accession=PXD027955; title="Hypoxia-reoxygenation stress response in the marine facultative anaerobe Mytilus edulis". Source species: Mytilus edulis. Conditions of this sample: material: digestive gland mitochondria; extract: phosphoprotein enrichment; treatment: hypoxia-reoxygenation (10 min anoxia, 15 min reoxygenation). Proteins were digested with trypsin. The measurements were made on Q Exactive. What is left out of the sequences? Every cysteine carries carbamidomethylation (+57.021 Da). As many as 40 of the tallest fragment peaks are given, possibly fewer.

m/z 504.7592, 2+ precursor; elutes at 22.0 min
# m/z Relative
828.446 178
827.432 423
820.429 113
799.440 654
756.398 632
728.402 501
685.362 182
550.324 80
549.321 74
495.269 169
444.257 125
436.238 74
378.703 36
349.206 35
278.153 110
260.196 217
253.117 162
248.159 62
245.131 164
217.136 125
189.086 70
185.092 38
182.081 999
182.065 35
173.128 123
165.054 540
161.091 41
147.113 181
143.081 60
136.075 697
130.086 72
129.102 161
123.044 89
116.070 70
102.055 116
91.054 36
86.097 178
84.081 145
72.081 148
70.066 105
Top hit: STVRPSGAAY [99%]
Modified residues: none
Formula: C43H69N13O15
Calculated monoisotopic mass: 1007.5036 Da
Precursor mass error: +0.2 ppm
Intensity explained: 62%
Source protein: NADH dehydrogenase [ubiquinone] 1 alpha subcomplex subunit 9, mitochondrial (MEDL_16880, A0A8S3R5Y8)
Location: 388-397
Protein's organism: Mytilus edulis
Neutral mass: 1007.504 Da
Order not shown by the fragments: S1-T2, V3-R4, P5-G7
Peaks accounted for: 182.081 [y_1], 253.117 [y_2], 820.429 [y_8], 189.086 [b_2], 444.257 [b_4], 685.362 [b_7], 756.398 [b_8], 378.703 [b_8^2], 827.432 [b_9], 161.091 [a_2], 728.402 [a_8], 799.440 [a_9], 143.081 [internal AA], 185.092 [internal PS], 70.066 [Imm-P], 72.081 [Imm-V], 136.075 [Imm-Y]